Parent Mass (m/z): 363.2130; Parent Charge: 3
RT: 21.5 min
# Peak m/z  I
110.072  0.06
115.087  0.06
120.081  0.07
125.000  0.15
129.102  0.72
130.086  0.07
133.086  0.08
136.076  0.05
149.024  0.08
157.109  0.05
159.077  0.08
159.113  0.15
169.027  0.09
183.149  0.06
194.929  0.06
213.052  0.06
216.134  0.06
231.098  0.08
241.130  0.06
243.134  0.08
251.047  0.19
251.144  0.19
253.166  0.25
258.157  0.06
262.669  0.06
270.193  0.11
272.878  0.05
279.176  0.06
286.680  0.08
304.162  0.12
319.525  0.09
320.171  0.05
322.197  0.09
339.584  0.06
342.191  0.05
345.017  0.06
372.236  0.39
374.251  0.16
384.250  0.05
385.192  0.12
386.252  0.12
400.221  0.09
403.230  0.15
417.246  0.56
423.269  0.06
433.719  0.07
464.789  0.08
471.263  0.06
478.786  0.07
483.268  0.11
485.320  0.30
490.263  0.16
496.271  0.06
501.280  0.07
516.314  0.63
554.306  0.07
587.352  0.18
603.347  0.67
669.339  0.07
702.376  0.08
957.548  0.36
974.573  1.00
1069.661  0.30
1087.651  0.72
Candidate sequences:
#1 RTKDAVREL, probability 99%
Chemical formula: C45H82N16O15; Backbone bonds with an ion: 5 of 8
Annotation:
241.130 → b2-NH3
243.134 → y2-H2O
251.144 → b4^2
258.157 → b2
386.252 → b3
400.221 → y3-NH3
417.246 → y3
483.268 → b4-H2O
501.280 → b4
516.314 → y4
554.306 → b5-H2O
587.352 → y5
702.376 → y6

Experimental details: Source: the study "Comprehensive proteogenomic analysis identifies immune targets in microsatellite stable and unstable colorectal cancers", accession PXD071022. Sample species: Homo sapiens. Proteolytic digestion was not part of the sample preparation. Instrument = Orbitrap Ascend.